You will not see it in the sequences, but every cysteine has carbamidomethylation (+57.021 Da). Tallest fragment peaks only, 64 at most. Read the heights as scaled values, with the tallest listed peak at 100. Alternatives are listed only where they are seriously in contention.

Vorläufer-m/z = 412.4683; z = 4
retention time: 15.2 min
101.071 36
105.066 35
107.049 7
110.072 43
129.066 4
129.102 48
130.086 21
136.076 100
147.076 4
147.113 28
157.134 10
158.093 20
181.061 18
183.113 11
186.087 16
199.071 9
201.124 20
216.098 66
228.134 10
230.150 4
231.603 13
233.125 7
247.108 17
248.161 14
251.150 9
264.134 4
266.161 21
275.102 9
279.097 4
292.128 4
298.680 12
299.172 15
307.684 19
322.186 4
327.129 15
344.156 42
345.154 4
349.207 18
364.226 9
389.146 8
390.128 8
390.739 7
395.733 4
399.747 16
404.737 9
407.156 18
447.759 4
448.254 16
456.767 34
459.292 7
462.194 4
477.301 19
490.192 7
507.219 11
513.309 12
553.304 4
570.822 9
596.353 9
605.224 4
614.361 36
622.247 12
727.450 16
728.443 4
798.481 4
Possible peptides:
- SQQYDLNALHKTTK: 99%
PTMs: none
Chemical formula: C71H115N21O24
Mass error: +1.0 ppm
Matched intensity: 81%
Neutral mass: 1645.844 Da
Peak assignments: {"147.113": "y_1 +K", "248.161": "y_2 +T", "349.207": "y_3 +T", "477.301": "y_4 +K", "614.361": "y_5 +H", "307.684": "y_5^2", "727.450": "y_6 +L", "364.226": "y_6^2", "798.481": "y_7 +A", "399.747": "y_7^2", "456.767": "y_8^2 +N", "513.309": "y_9^2 +L", "570.822": "y_10^2 +D", "216.098": "b_2 +SQ", "344.156": "b_3 +Q", "507.219": "b_4 +Y", "622.247": "b_5 +D", "129.102": "y_1-18", "130.086": "y_1-17", "230.150": "y_2-18", "459.292": "y_4-18", "596.353": "y_5-18", "298.680": "y_5-18^2", "299.172": "y_5-17^2", "390.739": "y_7-18^2", "447.759": "y_8-18^2", "448.254": "y_8-17^2", "199.071": "b_2-17", "327.129": "b_3-17", "490.192": "b_4-17", "605.224": "b_5-17", "158.093": "NA-28 internal", "186.087": "NA internal", "228.134": "LN internal", "251.150": "LH internal", "264.134": "QY-28 internal", "266.161": "HK internal", "279.097": "YD internal", "292.128": "QY internal", "322.186": "ALH internal", "407.156": "QYD internal", "101.071": "Imm-Q", "110.072": "Imm-H", "136.076": "Imm-Y"}

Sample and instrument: The sample analysed here came from Homo sapiens. Sample details: material: ejaculated spermatozoa. Proteins were subjected to digestion with trypsin. Peptide fragmentation: HCD.